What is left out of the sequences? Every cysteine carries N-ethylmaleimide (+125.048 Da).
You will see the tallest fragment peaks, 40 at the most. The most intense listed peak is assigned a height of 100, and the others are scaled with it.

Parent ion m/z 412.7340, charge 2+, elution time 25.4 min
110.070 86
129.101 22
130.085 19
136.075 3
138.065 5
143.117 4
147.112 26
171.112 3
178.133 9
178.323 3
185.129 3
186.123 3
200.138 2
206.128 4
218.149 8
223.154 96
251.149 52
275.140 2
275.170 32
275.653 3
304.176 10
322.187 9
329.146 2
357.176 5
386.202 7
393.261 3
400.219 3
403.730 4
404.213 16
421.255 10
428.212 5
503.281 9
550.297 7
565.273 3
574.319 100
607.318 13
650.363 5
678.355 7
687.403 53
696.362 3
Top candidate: HLGIEQK (0.98)
Mods: none
Theoretical neutral mass: 823.4552 Da
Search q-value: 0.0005
Order not shown by the fragments: G3-I4
Assignments:
110.070 86 imm. H
129.101 22 y1-H2O
130.085 19 y1-NH3
136.075 3 ?
138.065 5 ?
143.117 4 int. LG-CO
147.112 26 y1
171.112 3 int. LG
178.133 9 ?
178.323 3 ?
185.129 3 ?
186.123 3 ?
200.138 2 ?
206.128 4 ?
218.149 8 ?
223.154 96 a2
251.149 52 b2
275.140 2 ?
275.170 32 y2
275.653 3 b5++
304.176 10 ?
322.187 9 ?
329.146 2 ?
357.176 5 ?
386.202 7 y3-H2O
393.261 3 a4
400.219 3 ?
403.730 4 precursor-H2O++
404.213 16 y3
421.255 10 b4
428.212 5 int. GIEQ
503.281 9 ?
550.297 7 b5
565.273 3 ?
574.319 100 y5
607.318 13 ?
650.363 5 a6
678.355 7 b6
687.403 53 y6
696.362 3 ?

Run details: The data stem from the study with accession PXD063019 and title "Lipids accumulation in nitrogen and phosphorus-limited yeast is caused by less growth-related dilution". Organisms in this study: Yarrowia lipolytica and Rhodotorula toruloides. The study tests whether lipid accumulation in nitrogen- or phosphorus-limited oleaginous yeasts comes from higher lipid biosynthetic flux or from less dilution by growth, using 13C-glucose tracing and quantitative proteomics in Rhodotorula toruloides and Yarrowia lipolytica. These runs are label-free, absolute-quantification proteomics of R. toruloides lysate spiked with the UPS2 standard and fractionated by reverse-phase HPLC. Conditions of this sample: strain: IFO0880; material: cells; method: label-free data-dependent acquisition, Orbitrap Fusion Lumos. The protease used was trypsin. Fragmentation type: HCD.